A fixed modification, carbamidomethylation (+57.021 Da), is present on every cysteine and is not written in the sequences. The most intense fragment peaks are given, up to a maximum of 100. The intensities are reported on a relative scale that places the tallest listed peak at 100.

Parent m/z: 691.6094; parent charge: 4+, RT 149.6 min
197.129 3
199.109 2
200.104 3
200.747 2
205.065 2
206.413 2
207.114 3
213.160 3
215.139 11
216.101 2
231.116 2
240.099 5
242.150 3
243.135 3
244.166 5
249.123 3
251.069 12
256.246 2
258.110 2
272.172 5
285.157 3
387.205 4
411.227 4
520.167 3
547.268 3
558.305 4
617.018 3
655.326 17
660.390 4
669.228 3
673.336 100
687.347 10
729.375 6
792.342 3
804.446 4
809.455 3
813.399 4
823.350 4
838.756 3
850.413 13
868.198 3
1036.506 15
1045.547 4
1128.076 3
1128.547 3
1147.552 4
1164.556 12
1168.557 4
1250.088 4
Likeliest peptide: TLEQSNSKLEVQIKQWYETNAPR via the M+1 peak
Confidence in the match: fairly confident
Mods: none; Share of listed intensity explained: 24%; Backbone bonds with an ion: 8 of 22; Protein match: Keratin, type I cytoskeletal 20 (KRT20, P35900); Taxon: Homo sapiens; Order not fixed by the main ion series: T1-L2, E3-N6, S7-K14, T19-A21, P22-R23
Fragment ions:
b2-H2O: 197.13
b2: 215.14
y2: 272.17
y5: 558.31
y6: 687.35
y7: 850.41
y8: 1036.51
y17²⁺: 1045.55
y9: 1164.56

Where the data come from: Material from Homo sapiens was analysed. The sample: material: colon mucosa biopsy; clinical group: rheumatoid arthritis, gastrointestinal healthy; method: label-free LC-MS/MS, Q Exactive Plus, positive DDA. The digesting enzyme was trypsin. The spectra were recorded with HCD fragmentation.